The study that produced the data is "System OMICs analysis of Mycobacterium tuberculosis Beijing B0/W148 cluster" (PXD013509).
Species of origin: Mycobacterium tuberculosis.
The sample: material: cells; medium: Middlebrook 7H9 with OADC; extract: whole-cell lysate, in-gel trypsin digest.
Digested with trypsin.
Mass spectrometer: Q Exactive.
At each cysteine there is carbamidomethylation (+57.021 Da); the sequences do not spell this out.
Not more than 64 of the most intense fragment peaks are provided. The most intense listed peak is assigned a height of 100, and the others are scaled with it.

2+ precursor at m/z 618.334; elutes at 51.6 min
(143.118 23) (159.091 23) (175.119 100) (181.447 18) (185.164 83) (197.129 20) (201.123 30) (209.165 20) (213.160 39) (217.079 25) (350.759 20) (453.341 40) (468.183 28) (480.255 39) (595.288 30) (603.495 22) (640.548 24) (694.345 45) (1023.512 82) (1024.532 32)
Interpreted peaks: y1 175.119, a2 185.164, b2 213.160, y4 480.255, y5 595.288, y6 694.345, y9 1023.512
Candidate: LVSEIVDAYAR, probability 0.99
Mods: none | Formula: C55H90N14O18 | Monoisotopic mass: 1234.6558 Da | Share of listed intensity explained: 56% | Bond coverage: 5 of 10